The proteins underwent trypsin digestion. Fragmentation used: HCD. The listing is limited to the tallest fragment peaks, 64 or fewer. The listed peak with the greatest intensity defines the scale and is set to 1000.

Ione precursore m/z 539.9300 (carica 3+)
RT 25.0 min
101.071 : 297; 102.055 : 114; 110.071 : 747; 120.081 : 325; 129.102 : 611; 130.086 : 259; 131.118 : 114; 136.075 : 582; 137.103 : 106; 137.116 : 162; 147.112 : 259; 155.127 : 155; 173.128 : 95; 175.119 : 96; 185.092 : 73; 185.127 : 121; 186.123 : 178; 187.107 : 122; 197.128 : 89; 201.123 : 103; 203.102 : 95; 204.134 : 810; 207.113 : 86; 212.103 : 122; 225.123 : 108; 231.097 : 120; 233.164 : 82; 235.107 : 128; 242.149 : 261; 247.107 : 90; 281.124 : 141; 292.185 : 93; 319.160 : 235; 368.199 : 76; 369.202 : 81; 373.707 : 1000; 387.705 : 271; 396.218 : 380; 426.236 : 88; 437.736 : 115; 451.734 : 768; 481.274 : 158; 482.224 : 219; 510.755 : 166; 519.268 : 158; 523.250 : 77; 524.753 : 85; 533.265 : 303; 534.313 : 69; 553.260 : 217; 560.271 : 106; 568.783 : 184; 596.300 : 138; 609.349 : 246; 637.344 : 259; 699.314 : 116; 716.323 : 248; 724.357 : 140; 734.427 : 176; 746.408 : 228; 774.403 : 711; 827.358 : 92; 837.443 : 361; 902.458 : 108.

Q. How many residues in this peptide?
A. 13 amino acid residues.

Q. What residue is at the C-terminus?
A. Lysine, written K.

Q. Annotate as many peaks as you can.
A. 147.11 -> y1 +K, 204.13 -> y2 +G, 319.16 -> y3 +D, 482.22 -> y4 +Y, 553.26 -> y5 +A, 716.32 -> y6 +Y, 774.40 -> b6, 387.71 -> b6++, 902.46 -> b7 +Q, 451.73 -> b7++, 533.27 -> b8++ +Y, 568.78 -> b9++ +A, 129.10 -> y1-H2O, 130.09 -> y1-NH3, 186.12 -> y2-H2O, 187.11 -> y2-NH3, 827.36 -> y7-NH3, 524.75 -> b8-NH3++, 560.27 -> b9-NH3++, 699.31 -> b11-NH3++, 746.41 -> a6, 101.07 -> immonium Q, 102.06 -> immonium E, 136.08 -> immonium Y

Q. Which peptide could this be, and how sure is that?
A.
1. (ac)-LLRGYEQYAYDGK: fairly confident